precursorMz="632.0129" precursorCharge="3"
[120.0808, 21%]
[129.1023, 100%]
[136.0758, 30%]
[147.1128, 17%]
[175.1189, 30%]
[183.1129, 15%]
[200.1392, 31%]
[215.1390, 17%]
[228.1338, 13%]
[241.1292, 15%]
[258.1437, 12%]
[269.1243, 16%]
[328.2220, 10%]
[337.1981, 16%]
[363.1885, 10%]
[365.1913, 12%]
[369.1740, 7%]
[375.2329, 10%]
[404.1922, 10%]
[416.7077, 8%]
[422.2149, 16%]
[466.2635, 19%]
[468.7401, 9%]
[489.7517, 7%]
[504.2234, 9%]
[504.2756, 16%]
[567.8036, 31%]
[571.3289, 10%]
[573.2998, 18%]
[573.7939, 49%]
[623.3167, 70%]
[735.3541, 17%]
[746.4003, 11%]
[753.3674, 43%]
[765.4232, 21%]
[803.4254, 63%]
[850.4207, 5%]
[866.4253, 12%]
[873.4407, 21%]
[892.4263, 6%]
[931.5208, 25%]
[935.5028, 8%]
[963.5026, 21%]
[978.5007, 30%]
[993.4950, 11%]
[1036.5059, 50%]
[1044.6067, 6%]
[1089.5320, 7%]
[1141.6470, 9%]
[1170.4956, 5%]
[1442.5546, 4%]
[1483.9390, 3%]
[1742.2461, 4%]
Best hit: LGGHGPSFPLKGITEQQK
Chance of being right: 98%
Modified residues: none; Formula: C85H136N24O25; Precursor error: +3.2 ppm; Share of listed intensity explained: 49%; Bond coverage: 9 of 17; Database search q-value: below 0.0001; Residues the ladder does not order: L1-G3, P6-F8, I13-Q17
Annotation: 129.1023 y1-H2O+, 803.4254 y7+, 753.3674 b8+, 200.1392 a3+, 931.5208 y8+, 963.5026 b10+, 120.0808 immonium F, 765.4232 y14++, 466.2635 y8++, 735.3541 b8-H2O+, 147.1128 y1+, 337.1981 a4+, 422.2149 b5+, 228.1338 b3+, 365.1913 b4+, 258.1437 y2-NH3+, 746.4003 y6+, 571.3289 y10++, 1141.6470 y10+, 416.7077 b9-H2O++, 935.5028 a10+, 1044.6067 y9+, 850.4207 b9+

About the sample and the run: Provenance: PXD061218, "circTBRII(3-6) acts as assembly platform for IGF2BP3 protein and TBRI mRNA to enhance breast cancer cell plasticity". Source species: Homo sapiens. Experimental condition: strain: MDA-MB-231; material: cell lysate; extract: RNA pull-down with biotinylated antisense probe, on-bead tryptic digest. Proteolysis was carried out with trypsin. Fragmentation by HCD; spectra measured on Orbitrap Exploris 480.